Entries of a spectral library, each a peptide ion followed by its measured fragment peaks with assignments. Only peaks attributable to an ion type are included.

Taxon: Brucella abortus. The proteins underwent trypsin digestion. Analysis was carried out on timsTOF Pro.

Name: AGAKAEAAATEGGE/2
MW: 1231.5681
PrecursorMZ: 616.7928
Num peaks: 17
205.082 37 y(2)
391.141 37 y(4)
399.237 20 b(5)
413.212 38 b(10)-NH3^2
421.727 65 b(10)^2
474.184 33 y(5)-H2O
477.739 35 b(11)-NH3^2
505.745 27 b(12)-H2O^2
514.759 23 b(12)^2
515.258 23 b(12)^2+i
534.760 39 b(13)-NH3^2
543.262 38 b(13)^2
599.323 36 b(7)
670.353 100 b(8)
741.389 64 b(9)
842.424 60 b(10)
971.482 52 b(11)
Confidence: high

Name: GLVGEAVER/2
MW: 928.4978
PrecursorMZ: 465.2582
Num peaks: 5
380.200 17 y(7)^2
474.267 30 y(4)
603.309 51 y(5)
660.334 100 y(6)
759.400 19 y(7)
Confidence: high

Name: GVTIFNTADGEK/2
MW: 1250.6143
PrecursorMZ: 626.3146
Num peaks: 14
240.134 13 b(3)-H2O
333.176 11 y(3)
353.218 39 b(4)-H2O
432.696 4 y(8)-NH3^2
448.201 8 y(4)
519.239 8 y(5)
548.273 6 y(10)^2
620.288 27 y(6)
717.306 4 y(7)-NH3
734.332 46 y(7)
863.382 10 y(8)-H2O
881.400 100 y(8)
994.486 20 y(9)
1095.528 27 y(10)
Confidence: high

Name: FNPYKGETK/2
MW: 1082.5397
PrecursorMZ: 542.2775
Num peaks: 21
245.091 3 b(2)-NH3
248.161 4 y(2)
262.119 8 b(2)
359.195 2 y(3)-H2O
375.167 1 internal-NPY
389.217 3 internal-PYK
416.215 2 y(4)-H2O
434.223 13 y(4)
446.242 4 internal-PYKG
544.309 2 y(5)-H2O
562.319 14 y(5)
676.336 3 internal-PYKGET
707.368 1 y(6)-H2O
725.382 17 y(6)
804.426 6 y(7)-H2O
819.370 2 b(7)-NH3
822.438 100 y(7)
836.399 1 b(7)
918.456 7 y(8)-H2O
936.479 7 y(8)
1083.547 19 precursor
Confidence: high

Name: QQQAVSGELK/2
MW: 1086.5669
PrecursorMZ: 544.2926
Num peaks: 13
243.171 16 y(2)-NH3
368.155 58 b(3)-NH3
385.186 22 b(3)
438.207 16 b(4)-H2O
439.190 27 b(4)-NH3
471.265 13 y(9)-H2O^2
533.295 100 y(5)
632.358 88 y(6)
699.343 13 b(7)
703.393 89 y(7)
813.453 43 y(8)-H2O
814.432 63 y(8)-NH3
831.456 50 y(8)
Confidence: high

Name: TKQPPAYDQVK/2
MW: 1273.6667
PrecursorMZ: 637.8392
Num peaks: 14
212.142 5 b(2)-H2O
230.151 14 b(2)
340.195 21 b(3)-H2O
358.209 73 b(3)
410.718 5 y(7)^2
489.270 7 y(4)
514.267 18 y(9)-H2O^2
523.273 5 y(9)^2
523.776 5 y(9)^2+i
652.338 9 y(5)
820.437 20 y(7)
917.474 89 y(8)
1028.510 10 y(9)-NH3
1274.676 100 precursor
Confidence: high